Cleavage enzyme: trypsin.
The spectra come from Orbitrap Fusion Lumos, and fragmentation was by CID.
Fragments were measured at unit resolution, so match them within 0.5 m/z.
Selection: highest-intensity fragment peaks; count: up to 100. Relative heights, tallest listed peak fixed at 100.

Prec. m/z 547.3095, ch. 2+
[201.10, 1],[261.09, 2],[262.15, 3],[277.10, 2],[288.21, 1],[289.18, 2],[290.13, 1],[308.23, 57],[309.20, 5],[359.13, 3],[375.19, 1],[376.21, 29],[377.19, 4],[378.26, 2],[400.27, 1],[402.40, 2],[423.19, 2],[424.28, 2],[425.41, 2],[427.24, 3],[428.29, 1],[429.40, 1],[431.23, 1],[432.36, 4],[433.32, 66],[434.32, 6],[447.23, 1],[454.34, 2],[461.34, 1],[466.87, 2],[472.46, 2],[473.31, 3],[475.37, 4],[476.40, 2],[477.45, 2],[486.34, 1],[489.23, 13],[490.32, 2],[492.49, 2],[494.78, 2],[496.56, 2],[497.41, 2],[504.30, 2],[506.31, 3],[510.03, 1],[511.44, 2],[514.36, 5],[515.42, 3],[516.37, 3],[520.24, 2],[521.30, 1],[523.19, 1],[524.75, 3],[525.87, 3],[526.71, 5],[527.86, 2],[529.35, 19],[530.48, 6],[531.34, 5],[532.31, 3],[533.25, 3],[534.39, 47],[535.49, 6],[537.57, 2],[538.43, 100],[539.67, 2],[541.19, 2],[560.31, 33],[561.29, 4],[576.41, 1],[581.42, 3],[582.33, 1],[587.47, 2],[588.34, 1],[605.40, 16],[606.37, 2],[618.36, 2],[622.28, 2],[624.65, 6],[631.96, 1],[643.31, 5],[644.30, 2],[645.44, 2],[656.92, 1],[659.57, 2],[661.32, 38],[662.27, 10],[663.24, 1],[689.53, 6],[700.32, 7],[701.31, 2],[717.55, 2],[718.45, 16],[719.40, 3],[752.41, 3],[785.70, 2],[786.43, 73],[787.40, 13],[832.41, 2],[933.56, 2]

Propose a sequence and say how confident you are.
DIM[+15.9949]LATGK[+229.1629] (confidence 98%)

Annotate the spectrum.
433.32 is y2 +GK[+229.1629], 534.39 is y3 +T, 605.40 is y4 +A, 718.45 is y5 +L, 489.23 is b4, 560.31 is b5 +A, 661.32 is b6 +T, 516.37 is y3-H2O, 643.31 is b6-H2O, 700.32 is b7-H2O, 376.21 is b3 or y1, 538.43 is precursor-H2O 2+, 434.32 is y2 isotope, 490.32 is b4 isotope, 535.49 is y3 isotope, 561.29 is b5 isotope, 606.37 is y4 isotope, 644.30 is b6-H2O isotope, 662.27 is b6 isotope, 701.31 is b7-H2O isotope, 719.40 is y5 isotope